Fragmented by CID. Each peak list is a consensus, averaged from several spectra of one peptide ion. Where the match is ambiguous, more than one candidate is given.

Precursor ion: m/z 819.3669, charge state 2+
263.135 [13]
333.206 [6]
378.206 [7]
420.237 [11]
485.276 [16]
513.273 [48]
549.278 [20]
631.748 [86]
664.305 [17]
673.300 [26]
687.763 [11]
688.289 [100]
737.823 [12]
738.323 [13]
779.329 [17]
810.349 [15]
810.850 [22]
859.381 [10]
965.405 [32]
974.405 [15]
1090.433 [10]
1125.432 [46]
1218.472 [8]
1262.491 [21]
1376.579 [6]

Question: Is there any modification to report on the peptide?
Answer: Yes: carbamidomethylation on C5.

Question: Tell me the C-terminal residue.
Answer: K = lysine.

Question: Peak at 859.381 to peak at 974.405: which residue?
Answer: The gap is 115.024, which matches aspartate (D), residue mass 115.027.

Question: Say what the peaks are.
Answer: 263.135 -> b2; 333.206 -> y3; 420.237 -> y4; 485.276 -> a4; 513.273 -> b4; 549.278 -> y5; 631.748 -> y10²⁺; 664.305 -> y6; 673.300 -> b5; 687.763 -> b11-H2O²⁺; 688.289 -> y11²⁺; 737.823 -> y12²⁺; 738.323 -> y12²⁺ M+1; 779.329 -> y7; 810.349 -> precursor-H2O²⁺; 810.850 -> precursor-H2O²⁺ M+1; 859.381 -> b6; 965.405 -> y8; 974.405 -> b7; 1125.432 -> y9; 1218.472 -> b9; 1262.491 -> y10

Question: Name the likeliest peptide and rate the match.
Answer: YVLHC[Carbamidomethyl]WDDESSVK (99%)

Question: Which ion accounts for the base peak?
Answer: m/z 688.289 corresponds to y11²⁺, i.e. the last 11 residues (LHCWDDESSVK), charge 2+.

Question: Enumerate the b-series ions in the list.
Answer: b2, b4, b5, b6, b7 and b9.

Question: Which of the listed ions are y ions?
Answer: y3, y4, y5, y6, y7, y8, y9, y10, y11 and y12.